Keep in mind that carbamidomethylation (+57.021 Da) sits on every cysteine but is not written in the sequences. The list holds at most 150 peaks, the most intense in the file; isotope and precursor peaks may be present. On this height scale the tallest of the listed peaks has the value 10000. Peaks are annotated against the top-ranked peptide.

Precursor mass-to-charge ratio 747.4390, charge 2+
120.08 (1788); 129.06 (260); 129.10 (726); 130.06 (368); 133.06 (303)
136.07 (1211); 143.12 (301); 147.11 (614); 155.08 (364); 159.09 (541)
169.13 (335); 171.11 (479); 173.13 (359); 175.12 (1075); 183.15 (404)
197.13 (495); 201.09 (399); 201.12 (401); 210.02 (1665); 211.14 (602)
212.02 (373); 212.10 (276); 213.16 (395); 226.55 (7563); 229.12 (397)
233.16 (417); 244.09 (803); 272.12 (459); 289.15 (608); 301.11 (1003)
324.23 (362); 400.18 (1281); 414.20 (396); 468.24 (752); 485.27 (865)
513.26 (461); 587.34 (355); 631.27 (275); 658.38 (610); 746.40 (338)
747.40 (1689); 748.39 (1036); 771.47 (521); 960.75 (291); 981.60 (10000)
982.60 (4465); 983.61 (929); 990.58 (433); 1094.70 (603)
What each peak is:
- y1, 175.12
- y5, 587.34
- y6, 658.38
- y7, 771.47
- y9, 981.60
- y10, 1094.70
- b3, 272.12
- b4, 400.18
- b5, 513.26
- a2, 129.10
- a5, 485.27
- internal GDQ, 301.11
- internal GDQI, 414.20
- y9 iso1, 982.60
- y9 iso2, 983.61
Top hit: VGDQIPIIAGLLER
Assignment confidence: very high
Also possible: none
Molecular formula: C67H116N18O20
Mass error: +1.4 ppm
Explained intensity: 47%
Backbone bonds with an ion: 7 of 13
Measured neutral mass: 1492.863 Da
Stretches of unproven order: V1-D3, P6-I7, G10-E13

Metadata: The sample: material: tomb wall material. Digest: trypsin. The spectra were recorded on Orbitrap Exploris 480.